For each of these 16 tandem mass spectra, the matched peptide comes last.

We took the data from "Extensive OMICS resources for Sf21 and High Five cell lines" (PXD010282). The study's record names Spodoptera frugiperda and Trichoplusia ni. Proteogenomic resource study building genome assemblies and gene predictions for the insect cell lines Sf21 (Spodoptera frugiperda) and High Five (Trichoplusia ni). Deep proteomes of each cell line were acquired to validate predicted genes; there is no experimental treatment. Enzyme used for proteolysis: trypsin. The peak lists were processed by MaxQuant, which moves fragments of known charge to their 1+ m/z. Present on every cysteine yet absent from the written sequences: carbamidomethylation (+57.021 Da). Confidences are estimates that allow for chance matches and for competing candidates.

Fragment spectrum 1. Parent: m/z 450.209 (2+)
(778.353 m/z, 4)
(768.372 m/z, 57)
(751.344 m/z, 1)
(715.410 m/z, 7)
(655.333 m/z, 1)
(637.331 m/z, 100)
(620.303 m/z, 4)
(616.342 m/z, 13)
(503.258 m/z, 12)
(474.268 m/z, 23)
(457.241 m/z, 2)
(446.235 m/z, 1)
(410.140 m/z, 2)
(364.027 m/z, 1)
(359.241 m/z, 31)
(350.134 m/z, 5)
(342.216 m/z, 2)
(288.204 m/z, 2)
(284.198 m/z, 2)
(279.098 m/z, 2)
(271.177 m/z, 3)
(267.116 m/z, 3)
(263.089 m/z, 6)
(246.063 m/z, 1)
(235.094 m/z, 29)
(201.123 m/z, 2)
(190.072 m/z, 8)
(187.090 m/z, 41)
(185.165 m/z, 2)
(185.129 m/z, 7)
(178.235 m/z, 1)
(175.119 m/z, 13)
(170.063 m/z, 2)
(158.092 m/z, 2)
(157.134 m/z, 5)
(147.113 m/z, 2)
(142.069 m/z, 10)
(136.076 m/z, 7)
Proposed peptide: MMYDALR
Confidence: near certain, 99%
Close rivals: n/a
Peak assignments: imm Y (136.076), internal AL-28 (157.134), y1-17 (158.092), y1 (175.119), internal AL (185.129), a2 (235.094), b2 (263.089), y2-17 (271.177), internal YD (279.098), y2 (288.204), y3-17 (342.216), internal YDA (350.134), y3 (359.241), internal MYD (410.140), y4-17 (457.241), y4 (474.268), y5-17 (620.303), y5 (637.331), y6-17 (751.344), y6 (768.372)

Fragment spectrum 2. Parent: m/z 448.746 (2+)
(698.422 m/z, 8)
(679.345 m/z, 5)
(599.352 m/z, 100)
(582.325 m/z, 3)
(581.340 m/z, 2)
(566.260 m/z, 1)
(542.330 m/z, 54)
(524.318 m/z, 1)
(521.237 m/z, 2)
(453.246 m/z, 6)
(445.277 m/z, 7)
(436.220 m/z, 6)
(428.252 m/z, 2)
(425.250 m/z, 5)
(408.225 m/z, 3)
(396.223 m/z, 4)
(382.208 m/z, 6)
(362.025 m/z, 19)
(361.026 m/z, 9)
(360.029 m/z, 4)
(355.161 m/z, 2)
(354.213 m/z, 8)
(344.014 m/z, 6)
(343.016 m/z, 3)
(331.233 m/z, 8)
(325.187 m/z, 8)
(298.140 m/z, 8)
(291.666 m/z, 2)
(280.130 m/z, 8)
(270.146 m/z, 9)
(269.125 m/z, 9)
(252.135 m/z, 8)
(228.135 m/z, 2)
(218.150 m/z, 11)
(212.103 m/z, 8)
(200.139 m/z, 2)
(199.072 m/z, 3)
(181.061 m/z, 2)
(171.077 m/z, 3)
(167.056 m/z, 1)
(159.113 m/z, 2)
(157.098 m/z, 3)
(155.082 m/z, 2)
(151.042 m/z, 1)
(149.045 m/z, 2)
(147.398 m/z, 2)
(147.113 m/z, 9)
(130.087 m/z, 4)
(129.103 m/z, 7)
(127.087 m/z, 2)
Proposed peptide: [Gln->pyro-Glu]-QSVGPNLAK
Confidence: near certain, 99%
Close rivals: n/a
Peak assignments: internal GP-28 (127.087), y1-18 (129.103), y1-17 (130.087), y1 (147.113), internal GP (155.082), internal VG (157.098), a2 (171.077), b2-18 (181.061), b2 (199.072), y2-18 (200.139), internal PN (212.103), y2 (218.150), internal NL (228.135), internal GPN (269.125), a3 (270.146), b3-18 (280.130), y6-17^2 (291.666), b3 (298.140), internal PNL (325.187), y3 (331.233), b4 (355.161), internal GPNL (382.208), internal PNLA (396.223), y4-17 (428.252), y4 (445.277), y5 (542.330), b6 (566.260), y6-17 (582.325), y6 (599.352), b7 (679.345), y7 (698.422)

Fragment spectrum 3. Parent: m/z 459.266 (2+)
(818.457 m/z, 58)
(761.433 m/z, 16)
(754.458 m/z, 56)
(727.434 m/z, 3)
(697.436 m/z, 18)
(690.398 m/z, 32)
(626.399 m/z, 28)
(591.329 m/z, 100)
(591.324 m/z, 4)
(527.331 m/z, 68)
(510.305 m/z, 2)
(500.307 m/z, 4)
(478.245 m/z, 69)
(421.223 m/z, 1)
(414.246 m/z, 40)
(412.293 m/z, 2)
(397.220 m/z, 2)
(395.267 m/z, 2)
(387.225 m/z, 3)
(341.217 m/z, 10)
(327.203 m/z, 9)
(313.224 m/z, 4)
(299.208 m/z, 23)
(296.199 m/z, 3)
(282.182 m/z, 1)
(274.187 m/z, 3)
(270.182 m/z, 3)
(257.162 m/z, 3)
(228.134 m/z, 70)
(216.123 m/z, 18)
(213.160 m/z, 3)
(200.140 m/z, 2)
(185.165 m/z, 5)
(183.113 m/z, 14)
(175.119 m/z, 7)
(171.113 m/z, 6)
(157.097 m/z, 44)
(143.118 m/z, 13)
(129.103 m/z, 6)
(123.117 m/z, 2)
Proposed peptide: VGAVLGM[Oxidation]VR
Confidence: near certain, 99%
Close rivals: n/a
Peak assignments: a2 (129.103), internal AV-28 (143.118), b2 (157.097), internal AV (171.113), y1 (175.119), internal VL-28 (185.165), a3 (200.140), internal VL (213.160), b3 (228.134), y2-17 (257.162), internal VLG (270.182), y2 (274.187), a4 (299.208), b4 (327.203), internal GAVL (341.217), y4-64 (414.246), y3 (421.223), y4 (478.245), y5-64 (527.331), y5 (591.329), y6-64 (626.399), y6 (690.398), y7-64 (697.436), y8-64 (754.458), y7 (761.433), y8 (818.457)

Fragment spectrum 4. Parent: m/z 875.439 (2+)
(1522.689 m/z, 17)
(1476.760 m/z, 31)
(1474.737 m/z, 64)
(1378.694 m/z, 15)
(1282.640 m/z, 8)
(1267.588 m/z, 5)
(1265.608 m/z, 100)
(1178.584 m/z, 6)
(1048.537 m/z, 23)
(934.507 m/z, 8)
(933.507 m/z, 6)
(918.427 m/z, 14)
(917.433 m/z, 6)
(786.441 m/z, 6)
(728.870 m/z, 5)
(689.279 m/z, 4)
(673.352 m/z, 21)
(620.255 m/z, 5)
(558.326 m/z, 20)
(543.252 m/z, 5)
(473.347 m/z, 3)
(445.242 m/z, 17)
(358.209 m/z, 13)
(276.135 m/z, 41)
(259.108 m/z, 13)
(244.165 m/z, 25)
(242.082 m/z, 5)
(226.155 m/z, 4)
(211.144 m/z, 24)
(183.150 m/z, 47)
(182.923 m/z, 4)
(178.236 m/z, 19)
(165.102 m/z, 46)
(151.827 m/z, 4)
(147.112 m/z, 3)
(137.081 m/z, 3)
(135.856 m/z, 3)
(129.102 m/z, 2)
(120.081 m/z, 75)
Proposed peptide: FQPLSEDFLDISNPK
Confidence: near certain, 99%
Close rivals: n/a
Peak assignments: imm F (120.081), y1-18 (129.102), y1 (147.112), internal PL-28 (183.150), internal PL (211.144), y2-18 (226.155), y2 (244.165), b2-17 (259.108), b2 (276.135), y3 (358.209), y4 (445.242), y5 (558.326), y6 (673.352), y13-18^2 (728.870), y7 (786.441), y8 (933.507), y9 (1048.537), y13 (1474.737)

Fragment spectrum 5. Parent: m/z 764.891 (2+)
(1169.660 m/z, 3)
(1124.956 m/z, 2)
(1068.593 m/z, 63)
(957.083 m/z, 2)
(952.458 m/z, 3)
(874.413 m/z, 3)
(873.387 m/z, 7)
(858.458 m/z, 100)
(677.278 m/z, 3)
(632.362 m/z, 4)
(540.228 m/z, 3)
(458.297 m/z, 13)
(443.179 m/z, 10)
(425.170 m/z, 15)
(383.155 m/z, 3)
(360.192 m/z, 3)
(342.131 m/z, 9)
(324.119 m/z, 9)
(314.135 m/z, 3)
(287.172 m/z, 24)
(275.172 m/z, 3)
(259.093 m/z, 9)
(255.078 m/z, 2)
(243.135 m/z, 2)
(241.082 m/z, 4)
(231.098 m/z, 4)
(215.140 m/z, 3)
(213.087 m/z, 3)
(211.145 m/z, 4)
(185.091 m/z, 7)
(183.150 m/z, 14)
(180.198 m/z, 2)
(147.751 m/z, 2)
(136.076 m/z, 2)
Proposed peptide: EETTPIPESSPTIK
Confidence: very likely, 90%
Close rivals: n/a
Peak assignments: internal PI-28 (183.150), internal SP (185.091), internal PI (211.145), internal TI (215.140), a2 (231.098), b2-18 (241.082), b2 (259.093), internal PES (314.135), b3-18 (342.131), b4-18 (443.179), y4 (458.297), b5-18 (540.228), y6 (632.362), y8 (858.458), y10 (1068.593)

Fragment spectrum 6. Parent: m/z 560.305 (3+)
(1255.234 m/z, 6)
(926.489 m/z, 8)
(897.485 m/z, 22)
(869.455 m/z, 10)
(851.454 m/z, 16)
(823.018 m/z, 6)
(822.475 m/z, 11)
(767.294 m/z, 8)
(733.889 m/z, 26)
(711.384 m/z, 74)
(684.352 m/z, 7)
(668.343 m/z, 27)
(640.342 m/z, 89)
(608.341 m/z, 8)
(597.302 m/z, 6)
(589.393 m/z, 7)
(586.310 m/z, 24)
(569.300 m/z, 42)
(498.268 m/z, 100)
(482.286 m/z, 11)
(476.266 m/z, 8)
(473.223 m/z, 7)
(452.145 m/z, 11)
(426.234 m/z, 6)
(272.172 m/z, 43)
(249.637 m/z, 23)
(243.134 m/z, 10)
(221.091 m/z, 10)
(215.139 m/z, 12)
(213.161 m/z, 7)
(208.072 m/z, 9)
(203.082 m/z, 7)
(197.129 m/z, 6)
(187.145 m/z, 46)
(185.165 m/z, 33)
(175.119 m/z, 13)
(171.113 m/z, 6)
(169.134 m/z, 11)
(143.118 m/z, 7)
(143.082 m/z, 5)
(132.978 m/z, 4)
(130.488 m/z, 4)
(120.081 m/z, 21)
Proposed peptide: TLEELPVSVAAAPEPR
Confidence: near certain, 99%
Close rivals: n/a
Peak assignments: internal AA (143.082), internal VA-28 (143.118), internal VA (171.113), y1 (175.119), a2 (187.145), b2-18 (197.129), b2 (215.139), internal LE (243.134), y4^2 (249.637), y2 (272.172), b4 (473.223), y4 (498.268), y5 (569.300), b5 (586.310), y6 (640.342), y7 (711.384), b8-18 (851.454), b8 (869.455), y9 (897.485)

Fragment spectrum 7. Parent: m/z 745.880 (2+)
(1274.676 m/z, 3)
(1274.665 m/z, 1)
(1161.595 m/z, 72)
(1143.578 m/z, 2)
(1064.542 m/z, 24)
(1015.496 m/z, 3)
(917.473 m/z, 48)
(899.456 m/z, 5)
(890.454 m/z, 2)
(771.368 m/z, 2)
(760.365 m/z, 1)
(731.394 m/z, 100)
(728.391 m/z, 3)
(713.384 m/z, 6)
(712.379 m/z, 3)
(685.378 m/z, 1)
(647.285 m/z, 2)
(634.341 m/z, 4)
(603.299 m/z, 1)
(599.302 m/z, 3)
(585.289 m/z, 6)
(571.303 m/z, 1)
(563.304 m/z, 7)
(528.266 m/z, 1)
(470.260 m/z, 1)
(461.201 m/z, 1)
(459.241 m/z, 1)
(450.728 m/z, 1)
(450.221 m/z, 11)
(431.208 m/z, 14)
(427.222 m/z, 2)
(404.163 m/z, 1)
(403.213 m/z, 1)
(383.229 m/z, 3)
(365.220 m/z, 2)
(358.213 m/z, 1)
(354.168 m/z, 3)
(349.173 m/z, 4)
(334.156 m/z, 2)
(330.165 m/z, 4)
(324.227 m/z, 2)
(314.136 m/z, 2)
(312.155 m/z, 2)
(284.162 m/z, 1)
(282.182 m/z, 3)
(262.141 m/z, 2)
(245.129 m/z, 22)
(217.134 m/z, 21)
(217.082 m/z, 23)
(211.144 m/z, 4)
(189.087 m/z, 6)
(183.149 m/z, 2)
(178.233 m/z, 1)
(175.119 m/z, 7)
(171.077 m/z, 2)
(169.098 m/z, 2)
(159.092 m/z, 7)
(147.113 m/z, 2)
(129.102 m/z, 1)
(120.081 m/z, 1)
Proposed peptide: TDLPFWPALTSDK
Confidence: near certain, 99%
Close rivals: n/a
Peak assignments: imm F (120.081), y1-18 (129.102), y1 (147.113), imm W (159.092), internal PA (169.098), internal LP-28 (183.149), a2 (189.087), internal LP (211.144), b2 (217.082), internal PF-28 (217.134), internal PF (245.129), y2 (262.141), internal PAL (282.182), b3-18 (312.155), b3 (330.165), internal FW (334.156), y3 (349.173), internal LPF (358.213), internal PALT (383.229), b4 (427.222), internal PFW (431.208), y4 (450.221), y8-17^2 (450.728), y8^2 (459.241), internal PALTS (470.260), y5 (563.304), internal PALTSD (585.289), internal PFWPA (599.302), y6 (634.341), internal PFWPAL (712.379), y7-18 (713.384), y7 (731.394), b6 (760.365), y8-18 (899.456), y8 (917.473), y9 (1064.542), y10-18 (1143.578), y10 (1161.595), y11 (1274.676)

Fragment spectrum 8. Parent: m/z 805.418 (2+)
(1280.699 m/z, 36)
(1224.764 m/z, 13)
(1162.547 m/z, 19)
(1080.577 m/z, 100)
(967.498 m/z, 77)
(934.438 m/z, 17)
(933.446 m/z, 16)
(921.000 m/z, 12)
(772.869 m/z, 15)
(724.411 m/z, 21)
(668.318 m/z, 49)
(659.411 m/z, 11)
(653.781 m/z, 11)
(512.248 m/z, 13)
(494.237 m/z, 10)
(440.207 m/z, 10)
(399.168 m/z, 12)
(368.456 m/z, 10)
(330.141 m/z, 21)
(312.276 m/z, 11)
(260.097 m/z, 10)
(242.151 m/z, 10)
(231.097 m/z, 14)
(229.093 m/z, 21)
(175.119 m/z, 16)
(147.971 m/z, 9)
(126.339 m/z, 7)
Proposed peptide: NNTSIIQDEVLAHR
Confidence: very likely, 90%
Close rivals: n/a
Peak assignments: y1 (175.119), b2 (229.093), internal IQ (242.151), b3 (330.141), b5-18 (512.248), y6 (724.411), y8 (967.498), y9 (1080.577), y11 (1280.699)

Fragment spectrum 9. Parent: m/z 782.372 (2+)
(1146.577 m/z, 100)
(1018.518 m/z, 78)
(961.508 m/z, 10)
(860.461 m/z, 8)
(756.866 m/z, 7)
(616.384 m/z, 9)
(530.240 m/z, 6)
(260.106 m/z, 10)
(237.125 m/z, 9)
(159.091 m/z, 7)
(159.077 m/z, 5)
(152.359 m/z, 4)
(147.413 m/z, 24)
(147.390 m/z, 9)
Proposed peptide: SAMQGAGTEDQTLVR
Confidence: very likely, 90%
Close rivals: n/a
Peak assignments: b2 (159.077), internal MQ (260.106), y5 (616.384), y7 (860.461), y8 (961.508), y9 (1018.518), y11 (1146.577)

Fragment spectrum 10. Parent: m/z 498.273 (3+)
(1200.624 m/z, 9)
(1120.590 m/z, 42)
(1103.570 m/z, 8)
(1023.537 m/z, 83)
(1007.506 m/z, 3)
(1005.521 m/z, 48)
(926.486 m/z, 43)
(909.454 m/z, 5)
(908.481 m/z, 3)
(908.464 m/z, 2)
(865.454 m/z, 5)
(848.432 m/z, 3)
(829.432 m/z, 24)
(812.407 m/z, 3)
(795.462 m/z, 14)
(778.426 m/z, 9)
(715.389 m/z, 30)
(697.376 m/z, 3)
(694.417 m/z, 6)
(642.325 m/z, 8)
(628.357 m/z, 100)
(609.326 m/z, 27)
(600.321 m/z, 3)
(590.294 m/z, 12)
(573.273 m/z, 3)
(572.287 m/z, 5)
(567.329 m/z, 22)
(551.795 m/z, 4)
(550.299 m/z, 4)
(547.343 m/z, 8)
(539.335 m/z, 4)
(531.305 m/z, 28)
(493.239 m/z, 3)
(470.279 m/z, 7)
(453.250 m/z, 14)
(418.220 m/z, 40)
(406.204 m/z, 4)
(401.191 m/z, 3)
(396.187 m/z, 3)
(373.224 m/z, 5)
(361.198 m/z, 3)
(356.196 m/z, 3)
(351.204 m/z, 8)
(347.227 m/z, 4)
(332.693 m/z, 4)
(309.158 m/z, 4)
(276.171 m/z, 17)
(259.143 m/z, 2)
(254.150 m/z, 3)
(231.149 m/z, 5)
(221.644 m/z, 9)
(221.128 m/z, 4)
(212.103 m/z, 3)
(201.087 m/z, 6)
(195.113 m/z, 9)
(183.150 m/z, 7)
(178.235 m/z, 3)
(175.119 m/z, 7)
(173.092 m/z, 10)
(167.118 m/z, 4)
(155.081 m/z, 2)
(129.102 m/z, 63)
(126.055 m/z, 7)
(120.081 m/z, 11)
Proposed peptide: FKPPPPNSPIGWR
Confidence: very likely, 95%
Close rivals: n/a
Peak assignments: imm F (120.081), internal PP-28 (167.118), y1 (175.119), internal PP (195.113), internal PN (212.103), b2-17 (259.143), b2 (276.171), internal PPN (309.158), b6^2 (332.693), b3-17 (356.196), y2 (361.198), b3 (373.224), internal PPNS (396.187), y3-17 (401.191), y3 (418.220), b4-17 (453.250), b4 (470.279), internal PPPNS (493.239), y4 (531.305), a5 (539.335), b5-17 (550.299), y10-18^2 (551.795), b5 (567.329), internal PPPPNS (590.294), y11-18^2 (600.321), y11^2 (609.326), y5 (628.357), y6-18 (697.376), y6 (715.389), b7 (778.426), y7-17 (812.407), y7 (829.432), b8-17 (848.432), b8 (865.454), y8-18 (908.481), y8-17 (909.454), y8 (926.486), y9-18 (1005.521), y9 (1023.537), y10-17 (1103.570), y10 (1120.590), y11-17 (1200.624)

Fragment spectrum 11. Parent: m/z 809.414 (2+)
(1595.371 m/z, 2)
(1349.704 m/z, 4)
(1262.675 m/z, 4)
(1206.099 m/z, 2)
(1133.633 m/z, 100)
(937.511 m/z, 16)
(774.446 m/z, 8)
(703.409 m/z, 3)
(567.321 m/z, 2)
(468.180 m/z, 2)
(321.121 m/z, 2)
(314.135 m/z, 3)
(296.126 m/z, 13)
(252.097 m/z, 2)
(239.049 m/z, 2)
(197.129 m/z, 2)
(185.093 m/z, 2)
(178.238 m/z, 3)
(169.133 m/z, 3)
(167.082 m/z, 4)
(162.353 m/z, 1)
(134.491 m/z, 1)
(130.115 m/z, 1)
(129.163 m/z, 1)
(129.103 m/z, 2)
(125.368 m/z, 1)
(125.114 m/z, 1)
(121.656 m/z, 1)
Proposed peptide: GNPSEPVYAATTGVVR
Confidence: very likely, 90%
Close rivals: n/a
Peak assignments: internal PS-18 (167.082), internal PV-28 (169.133), internal PS (185.093), internal PV (197.129), b3-17 (252.097), internal PSE-18 (296.126), internal PSE (314.135), y11^2 (567.321), y7 (703.409), y8 (774.446), y9 (937.511), y11 (1133.633), y12 (1262.675), y13 (1349.704)

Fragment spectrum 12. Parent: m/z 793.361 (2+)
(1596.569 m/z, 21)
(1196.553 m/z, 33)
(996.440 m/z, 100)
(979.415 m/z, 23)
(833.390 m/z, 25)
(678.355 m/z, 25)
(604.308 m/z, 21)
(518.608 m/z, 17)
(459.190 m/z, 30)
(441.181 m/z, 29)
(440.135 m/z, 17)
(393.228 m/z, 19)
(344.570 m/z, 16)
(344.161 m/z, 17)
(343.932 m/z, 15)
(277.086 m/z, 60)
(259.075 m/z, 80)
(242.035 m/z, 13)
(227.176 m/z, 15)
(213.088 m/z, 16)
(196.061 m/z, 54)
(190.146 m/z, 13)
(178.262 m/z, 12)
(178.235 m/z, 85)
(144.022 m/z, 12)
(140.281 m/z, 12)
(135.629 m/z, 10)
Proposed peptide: EM[Oxidation]LSIYNDNNGTAK
Confidence: very likely, 90%
Close rivals: n/a
Peak assignments: b2-64 (213.088), b2-18 (259.075), b2 (277.086), b4-18 (459.190), y6 (604.308), y8 (833.390), y9-17 (979.415), y9 (996.440), y11 (1196.553)

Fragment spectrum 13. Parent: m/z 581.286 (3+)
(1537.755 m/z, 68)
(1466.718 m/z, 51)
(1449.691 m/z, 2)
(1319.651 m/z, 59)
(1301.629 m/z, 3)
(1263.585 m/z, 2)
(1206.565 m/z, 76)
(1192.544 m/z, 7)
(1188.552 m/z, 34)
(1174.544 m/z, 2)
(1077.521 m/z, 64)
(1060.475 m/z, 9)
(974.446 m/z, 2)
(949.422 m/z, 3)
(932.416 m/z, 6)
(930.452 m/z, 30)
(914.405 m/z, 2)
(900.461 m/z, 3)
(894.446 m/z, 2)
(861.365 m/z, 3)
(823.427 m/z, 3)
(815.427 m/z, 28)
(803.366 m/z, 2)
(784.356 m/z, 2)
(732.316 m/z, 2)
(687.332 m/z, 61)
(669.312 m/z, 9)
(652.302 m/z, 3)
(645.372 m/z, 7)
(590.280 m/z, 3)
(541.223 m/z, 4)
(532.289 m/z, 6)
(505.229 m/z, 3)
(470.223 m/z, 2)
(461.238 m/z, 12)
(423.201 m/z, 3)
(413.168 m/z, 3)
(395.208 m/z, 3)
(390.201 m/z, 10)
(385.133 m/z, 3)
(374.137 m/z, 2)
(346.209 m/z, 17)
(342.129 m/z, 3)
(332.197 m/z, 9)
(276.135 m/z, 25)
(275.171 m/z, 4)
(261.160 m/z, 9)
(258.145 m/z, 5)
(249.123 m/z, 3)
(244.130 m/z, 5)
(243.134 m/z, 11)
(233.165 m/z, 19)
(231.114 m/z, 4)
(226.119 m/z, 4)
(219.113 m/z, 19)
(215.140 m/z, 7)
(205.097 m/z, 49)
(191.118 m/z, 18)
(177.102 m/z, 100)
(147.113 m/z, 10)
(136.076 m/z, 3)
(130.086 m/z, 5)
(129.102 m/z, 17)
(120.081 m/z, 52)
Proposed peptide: GFAFIEFDKPEDAQK
Confidence: near certain, 99%
Close rivals: n/a
Peak assignments: imm F (120.081), y1-18 (129.102), y1-17 (130.086), y1 (147.113), a2 (177.102), internal FA-28 (191.118), b2 (205.097), internal IE-28 (215.140), internal FA (219.113), internal FI-28 (233.165), internal IE (243.134), internal DK (244.130), y2-17 (258.145), internal FI (261.160), y2 (275.171), b3 (276.135), internal AFI (332.197), internal PED (342.129), y3 (346.209), internal FIE (390.201), a4 (395.208), internal PEDA (413.168), b4 (423.201), y4 (461.238), internal DKPE (470.223), internal IEFD (505.229), internal PEDAQ (541.223), y5 (590.280), y6 (687.332), y7 (815.427), y8 (930.452), y9 (1077.521), y10-18 (1188.552), y10 (1206.565), y11-18 (1301.629), y11 (1319.651), y12 (1466.718), y13 (1537.755)

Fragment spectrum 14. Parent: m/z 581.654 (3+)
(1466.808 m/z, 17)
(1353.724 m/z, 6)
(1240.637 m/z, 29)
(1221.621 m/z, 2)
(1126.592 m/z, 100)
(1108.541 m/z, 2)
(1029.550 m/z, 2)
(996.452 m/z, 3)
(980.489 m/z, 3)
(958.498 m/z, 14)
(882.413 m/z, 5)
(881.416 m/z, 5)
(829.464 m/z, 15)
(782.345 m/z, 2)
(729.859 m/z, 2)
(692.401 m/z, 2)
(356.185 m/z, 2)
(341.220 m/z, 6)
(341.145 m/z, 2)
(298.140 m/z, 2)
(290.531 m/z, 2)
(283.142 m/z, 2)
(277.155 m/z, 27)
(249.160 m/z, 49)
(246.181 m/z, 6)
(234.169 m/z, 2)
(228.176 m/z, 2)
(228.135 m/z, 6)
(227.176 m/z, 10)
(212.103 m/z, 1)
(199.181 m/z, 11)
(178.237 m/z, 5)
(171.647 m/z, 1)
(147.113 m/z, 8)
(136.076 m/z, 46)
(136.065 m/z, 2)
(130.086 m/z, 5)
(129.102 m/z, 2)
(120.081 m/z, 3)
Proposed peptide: YLLLNPAEHFAEVVK
Confidence: near certain, 99%
Close rivals: n/a
Peak assignments: imm F (120.081), y1-18 (129.102), y1-17 (130.086), imm Y (136.076), y1 (147.113), internal LL-28 (199.181), internal NP (212.103), internal LL (227.176), internal LN (228.135), y2 (246.181), a2 (249.160), b2 (277.155), internal NPA (283.142), internal PAE (298.140), internal LLN (341.220), y6 (692.401), y7 (829.464), y8 (958.498), y9 (1029.550), y10 (1126.592), y11 (1240.637), y12 (1353.724), y13 (1466.808)

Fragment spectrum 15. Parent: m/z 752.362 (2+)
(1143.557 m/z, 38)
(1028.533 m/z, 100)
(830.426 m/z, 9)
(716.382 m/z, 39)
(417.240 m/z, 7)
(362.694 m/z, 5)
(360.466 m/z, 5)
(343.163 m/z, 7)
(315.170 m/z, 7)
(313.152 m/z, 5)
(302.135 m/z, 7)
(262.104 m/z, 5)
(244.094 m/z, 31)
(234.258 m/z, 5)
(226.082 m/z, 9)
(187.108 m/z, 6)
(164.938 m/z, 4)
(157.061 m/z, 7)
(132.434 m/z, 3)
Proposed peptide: SSSVDPTNPTEIEK
Confidence: very likely, 90%
Close rivals: n/a
Peak assignments: b2-18 (157.061), internal SV (187.108), b3-18 (244.094), b3 (262.104), internal SVD (302.135), internal PTN (313.152), b4-18 (343.163), y6 (716.382), y7 (830.426), y9 (1028.533), y10 (1143.557)

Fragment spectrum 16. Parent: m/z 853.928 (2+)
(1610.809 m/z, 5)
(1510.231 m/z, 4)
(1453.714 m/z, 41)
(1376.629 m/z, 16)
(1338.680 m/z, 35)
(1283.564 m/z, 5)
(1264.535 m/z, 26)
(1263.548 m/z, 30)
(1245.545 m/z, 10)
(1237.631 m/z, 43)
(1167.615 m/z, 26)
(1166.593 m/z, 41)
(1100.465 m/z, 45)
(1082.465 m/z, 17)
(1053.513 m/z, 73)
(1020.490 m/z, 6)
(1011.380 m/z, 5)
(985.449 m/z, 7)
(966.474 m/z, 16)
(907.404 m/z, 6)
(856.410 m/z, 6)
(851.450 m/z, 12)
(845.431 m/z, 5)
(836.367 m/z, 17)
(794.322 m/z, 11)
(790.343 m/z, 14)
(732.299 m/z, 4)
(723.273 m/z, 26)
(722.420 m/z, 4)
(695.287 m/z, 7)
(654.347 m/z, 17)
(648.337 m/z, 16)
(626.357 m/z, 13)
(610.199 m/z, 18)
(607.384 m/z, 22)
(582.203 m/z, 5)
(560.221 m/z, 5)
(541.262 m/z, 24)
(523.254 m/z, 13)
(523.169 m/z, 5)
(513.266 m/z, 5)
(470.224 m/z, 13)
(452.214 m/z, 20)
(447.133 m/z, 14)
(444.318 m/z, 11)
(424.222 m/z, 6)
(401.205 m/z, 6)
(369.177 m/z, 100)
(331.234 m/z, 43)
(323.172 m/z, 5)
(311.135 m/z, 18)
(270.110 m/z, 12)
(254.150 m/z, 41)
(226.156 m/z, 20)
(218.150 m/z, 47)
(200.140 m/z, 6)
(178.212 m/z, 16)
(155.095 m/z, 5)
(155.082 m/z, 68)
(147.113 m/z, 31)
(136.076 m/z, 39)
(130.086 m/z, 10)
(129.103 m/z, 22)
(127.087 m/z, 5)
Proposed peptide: PGVDTALSDEDYIIAK
Confidence: near certain, 99%
Close rivals: n/a
Peak assignments: a2 (127.087), y1-18 (129.103), y1-17 (130.086), imm Y (136.076), y1 (147.113), b2 (155.082), y2-18 (200.140), y2 (218.150), a3 (226.156), b3 (254.150), y3 (331.234), b4 (369.177), internal DTAL (401.205), y4 (444.318), internal SDED (447.133), b5-18 (452.214), b5 (470.224), a6 (513.266), internal DEDY (523.169), b6-18 (523.254), b6 (541.262), y5 (607.384), b7 (654.347), y7 (851.450), b9 (856.410), y8 (966.474), b10 (985.449), y9 (1053.513), b11-18 (1082.465), b11 (1100.465), y10 (1166.593), y11 (1237.631), b12 (1263.548), y12 (1338.680), b13 (1376.629), y13 (1453.714)